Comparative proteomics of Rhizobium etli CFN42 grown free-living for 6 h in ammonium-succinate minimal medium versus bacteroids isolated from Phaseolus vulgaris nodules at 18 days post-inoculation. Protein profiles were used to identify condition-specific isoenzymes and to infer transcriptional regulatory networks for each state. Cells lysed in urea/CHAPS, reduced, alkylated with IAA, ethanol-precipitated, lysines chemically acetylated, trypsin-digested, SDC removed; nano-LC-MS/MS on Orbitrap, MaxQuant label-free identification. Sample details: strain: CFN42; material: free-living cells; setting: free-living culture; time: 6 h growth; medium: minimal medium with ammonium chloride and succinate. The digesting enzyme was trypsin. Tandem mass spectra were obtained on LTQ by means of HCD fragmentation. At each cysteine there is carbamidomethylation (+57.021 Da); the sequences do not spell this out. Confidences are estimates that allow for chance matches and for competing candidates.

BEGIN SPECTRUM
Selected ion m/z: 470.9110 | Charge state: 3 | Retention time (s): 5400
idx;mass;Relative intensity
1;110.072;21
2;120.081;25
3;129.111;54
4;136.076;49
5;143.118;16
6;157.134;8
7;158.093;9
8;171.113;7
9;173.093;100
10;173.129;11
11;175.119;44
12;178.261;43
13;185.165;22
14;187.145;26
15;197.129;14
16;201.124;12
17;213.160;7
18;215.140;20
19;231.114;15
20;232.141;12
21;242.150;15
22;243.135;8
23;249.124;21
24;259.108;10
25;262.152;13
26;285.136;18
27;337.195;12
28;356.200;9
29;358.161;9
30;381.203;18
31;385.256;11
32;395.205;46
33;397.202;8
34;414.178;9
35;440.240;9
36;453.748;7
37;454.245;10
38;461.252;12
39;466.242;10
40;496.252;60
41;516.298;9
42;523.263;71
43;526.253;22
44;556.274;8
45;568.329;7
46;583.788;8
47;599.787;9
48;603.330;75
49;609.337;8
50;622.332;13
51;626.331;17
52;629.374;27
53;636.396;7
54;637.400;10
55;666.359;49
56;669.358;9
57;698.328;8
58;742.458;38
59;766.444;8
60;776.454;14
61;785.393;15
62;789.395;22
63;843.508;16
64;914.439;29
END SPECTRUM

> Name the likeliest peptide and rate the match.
{"VLFHEYVGAGYR": "very high, 99%"}

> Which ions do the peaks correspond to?
y5+ at 523.263, Y immonium at 136.076, y3+ at 395.205, y1+ at 175.119, y8+ at 914.439, F immonium at 120.081, a2+ at 185.165, b6+ at 789.395, y9++ at 526.253, H immonium at 110.072, b5+ at 626.331, y7+ at 785.393, y6+ at 622.332, y4+ at 466.242, internal FHE at 414.178, y1-NH3+ at 158.093, y10++ at 599.787, b2+ at 213.160

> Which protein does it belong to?
Hypothetical conserved protein (RHE_CH02285, Q2K7X1), residues 143 to 154.